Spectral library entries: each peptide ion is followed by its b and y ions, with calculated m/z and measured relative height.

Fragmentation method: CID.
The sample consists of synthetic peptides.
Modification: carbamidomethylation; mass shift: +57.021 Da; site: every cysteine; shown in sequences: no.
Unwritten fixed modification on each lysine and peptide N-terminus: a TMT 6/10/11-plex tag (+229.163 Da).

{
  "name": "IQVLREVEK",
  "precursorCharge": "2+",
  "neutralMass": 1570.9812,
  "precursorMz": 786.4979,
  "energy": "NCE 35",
  "mz": [343.254, 376.276, 471.313, 484.808, 501.811, 505.318, 534.342, 551.345, 570.381, 598.864, 604.387, 615.374, 683.465, 733.429, 839.566, 889.530, 968.609, 1002.615, 1067.677, 1101.683, 1196.720, 1229.741],
  "intensity": [22, 75, 26, 5, 3, 21, 2, 5, 26, 38, 34, 12, 21, 37, 20, 16, 25, 16, 15, 13, 100, 35],
  "ion": ["b(1)", "y(1)", "b(2)", "b(6)²⁺", "y(6)²⁺", "y(2)", "b(7)²⁺", "y(7)²⁺", "b(3)", "b(8)²⁺", "y(3)", "y(8)²⁺", "b(4)", "y(4)", "b(5)", "y(5)", "b(6)", "y(6)", "b(7)", "y(7)", "b(8)", "y(8)"]
}

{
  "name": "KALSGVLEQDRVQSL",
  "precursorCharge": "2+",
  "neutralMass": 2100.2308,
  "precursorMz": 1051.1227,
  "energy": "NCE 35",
  "mz": [564.381, 587.428, 602.362, 628.903, 658.465, 692.932, 717.389, 750.445, 771.549, 828.496, 845.448, 858.581, 878.030, 915.603, 942.059, 974.490, 985.575, 1014.671, 1087.574, 1127.755, 1186.643, 1243.664, 1256.798, 1330.696, 1384.856, 1443.780, 1499.883, 1514.817],
  "intensity": [5, 59, 100, 7, 32, 10, 10, 12, 34, 85, 56, 24, 10, 24, 73, 34, 49, 41, 27, 29, 7, 22, 51, 41, 7, 24, 95, 41],
  "ion": ["b(7)²⁺", "b(1)", "y(5)", "b(8)²⁺", "b(2)", "b(9)²⁺", "y(6)", "b(10)²⁺", "b(3)", "b(11)²⁺", "y(7)", "b(4)", "b(12)²⁺", "b(5)", "b(13)²⁺", "y(8)", "b(14)²⁺", "b(6)", "y(9)", "b(7)", "y(10)", "y(11)", "b(8)", "y(12)", "b(9)", "y(13)", "b(10)", "y(14)"]
}

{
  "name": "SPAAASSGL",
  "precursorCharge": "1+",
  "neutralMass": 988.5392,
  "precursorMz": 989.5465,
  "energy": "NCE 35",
  "mz": [317.202, 363.187, 414.255, 434.225, 485.292, 505.262, 556.329, 627.366, 673.352, 714.398, 801.430, 858.452],
  "intensity": [21, 2, 2, 2, 46, 3, 86, 100, 72, 72, 52, 47],
  "ion": ["b(1)", "y(4)", "b(2)", "y(5)", "b(3)", "y(6)", "b(4)", "b(5)", "y(8)", "b(6)", "b(7)", "b(8)"]
}

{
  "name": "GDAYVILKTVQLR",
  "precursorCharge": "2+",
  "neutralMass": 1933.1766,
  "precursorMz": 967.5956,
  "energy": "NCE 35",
  "mz": [287.192, 288.203, 402.219, 416.262, 473.256, 487.321, 515.330, 543.863, 600.406, 616.378, 636.319, 649.940, 659.910, 710.434, 731.471, 735.387, 759.968, 766.990, 823.998, 824.503, 848.472, 880.540, 973.636, 1086.720, 1199.804, 1298.872, 1318.813, 1419.861, 1461.935, 1518.930, 1532.973, 1646.988, 1648.000, 1760.072],
  "intensity": [2, 3, 47, 6, 17, 3, 6, 4, 8, 24, 48, 10, 9, 13, 10, 54, 13, 100, 51, 6, 47, 40, 16, 50, 54, 41, 16, 5, 17, 4, 43, 7, 9, 17],
  "ion": ["b(1)", "y(2)", "b(2)", "y(3)", "b(3)", "y(6)²⁺", "y(4)", "y(7)²⁺", "y(8)²⁺", "y(5)", "b(4)", "y(9)²⁺", "b(8)²⁺", "b(9)²⁺", "y(10)²⁺", "b(5)", "b(10)²⁺", "y(11)²⁺", "b(11)²⁺", "y(12)²⁺", "b(6)", "b(12)²⁺", "y(6)", "y(7)", "y(8)", "y(9)", "b(8)", "b(9)", "y(10)", "b(10)", "y(11)", "b(11)", "y(12)", "b(12)"]
}

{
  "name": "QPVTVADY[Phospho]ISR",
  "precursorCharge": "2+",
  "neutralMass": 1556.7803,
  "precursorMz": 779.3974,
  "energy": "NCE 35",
  "mz": [262.151, 358.229, 375.235, 455.282, 554.350, 600.787, 618.265, 655.398, 733.292, 754.466, 804.329, 825.503, 903.397, 940.530, 1004.445, 1103.513, 1183.560, 1200.566, 1296.644, 1383.676],
  "intensity": [1, 54, 1, 3, 14, 3, 37, 9, 7, 13, 13, 7, 9, 36, 19, 7, 10, 100, 3, 3],
  "ion": ["y(2)", "b(1)", "y(3)", "b(2)", "b(3)", "y(10)²⁺", "y(4)", "b(4)", "y(5)", "b(5)", "y(6)", "b(6)", "y(7)", "b(7)", "y(8)", "y(9)", "b(8)", "y(10)", "b(9)", "b(10)"]
}

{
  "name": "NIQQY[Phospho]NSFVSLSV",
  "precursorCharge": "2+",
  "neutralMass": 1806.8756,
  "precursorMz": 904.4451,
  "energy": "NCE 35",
  "mz": [344.213, 405.234, 457.297, 504.303, 585.356, 651.371, 713.414, 738.403, 852.446, 956.444, 1070.487, 1095.476, 1157.519, 1223.534, 1304.587, 1403.656, 1490.688],
  "intensity": [4, 29, 11, 14, 14, 11, 18, 14, 21, 18, 14, 11, 39, 7, 39, 100, 14],
  "ion": ["b(1)", "y(4)", "b(2)", "y(5)", "b(3)", "y(6)", "b(4)", "y(7)", "y(8)", "b(5)", "b(6)", "y(9)", "b(7)", "y(10)", "b(8)", "b(9)", "b(10)"]
}

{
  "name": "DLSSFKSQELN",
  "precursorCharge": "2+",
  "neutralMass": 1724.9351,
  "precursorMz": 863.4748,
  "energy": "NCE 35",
  "mz": [345.197, 458.281, 545.313, 568.839, 612.355, 632.345, 676.385, 740.906, 779.414, 947.536, 1136.672],
  "intensity": [71, 29, 14, 71, 29, 14, 71, 100, 29, 14, 14],
  "ion": ["b(1)", "b(2)", "b(3)", "b(6)²⁺", "b(7)²⁺", "b(4)", "b(8)²⁺", "b(9)²⁺", "b(5)", "y(6)", "b(6)"]
}

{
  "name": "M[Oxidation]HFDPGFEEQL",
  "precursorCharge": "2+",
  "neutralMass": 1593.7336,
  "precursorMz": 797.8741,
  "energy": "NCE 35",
  "mz": [260.160, 377.206, 389.203, 437.210, 465.721, 514.265, 518.246, 539.255, 603.776, 661.333, 665.314, 668.297, 722.336, 732.327, 776.360, 819.388, 873.413, 930.434, 934.415, 1077.503, 1081.484, 1206.545, 1218.543, 1335.588],
  "intensity": [1, 2, 1, 4, 2, 5, 2, 4, 14, 11, 2, 28, 2, 100, 73, 53, 1, 4, 7, 13, 2, 9, 1, 8],
  "ion": ["y(2)", "b(1)", "y(3)", "b(5)²⁺", "b(6)²⁺", "b(2)", "y(4)", "b(7)²⁺", "b(8)²⁺", "b(3)", "y(5)", "b(9)²⁺", "y(6)", "b(10)²⁺", "b(4)", "y(7)", "b(5)", "b(6)", "y(8)", "b(7)", "y(9)", "b(8)", "y(10)", "b(9)"]
}

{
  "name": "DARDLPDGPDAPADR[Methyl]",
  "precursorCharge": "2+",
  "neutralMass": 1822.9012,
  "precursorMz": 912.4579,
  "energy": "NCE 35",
  "mz": [345.197, 472.251, 506.767, 543.289, 572.335, 641.317, 658.315, 687.362, 740.363, 755.368, 800.446, 812.390, 818.394, 897.499, 927.417, 1012.526, 1024.469, 1069.548, 1137.553, 1252.580, 1281.627, 1352.664, 1479.719, 1635.781],
  "intensity": [3, 3, 1, 59, 2, 4, 2, 22, 100, 1, 5, 92, 7, 1, 2, 93, 4, 1, 13, 2, 44, 2, 1, 15],
  "ion": ["b(1)", "y(4)", "b(7)²⁺", "y(5)", "b(3)", "b(10)²⁺", "y(6)", "b(4)", "y(14)²⁺", "y(7)", "b(5)", "y(8)", "b(14)²⁺", "b(6)", "y(9)", "b(7)", "y(10)", "b(8)", "y(11)", "y(12)", "b(10)", "b(11)", "y(14)", "b(14)"]
}

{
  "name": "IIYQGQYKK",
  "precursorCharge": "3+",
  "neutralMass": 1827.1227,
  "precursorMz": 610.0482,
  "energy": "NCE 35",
  "mz": [188.642, 343.254, 367.270, 376.276, 448.802, 456.338, 512.831, 541.342, 619.402, 686.903, 726.934, 733.534, 743.445, 747.460, 804.482, 896.597, 932.540, 1024.656, 1081.677, 1095.604],
  "intensity": [2, 25, 3, 14, 12, 21, 6, 22, 8, 53, 18, 6, 100, 10, 4, 5, 5, 1, 5, 2],
  "ion": ["y(1)²⁺", "b(1)", "y(2)²⁺", "y(1)", "y(3)²⁺", "b(2)", "y(4)²⁺", "y(5)²⁺", "b(3)", "y(7)²⁺", "b(8)²⁺", "y(2)", "y(8)²⁺", "b(4)", "b(5)", "y(3)", "b(6)", "y(4)", "y(5)", "b(7)"]
}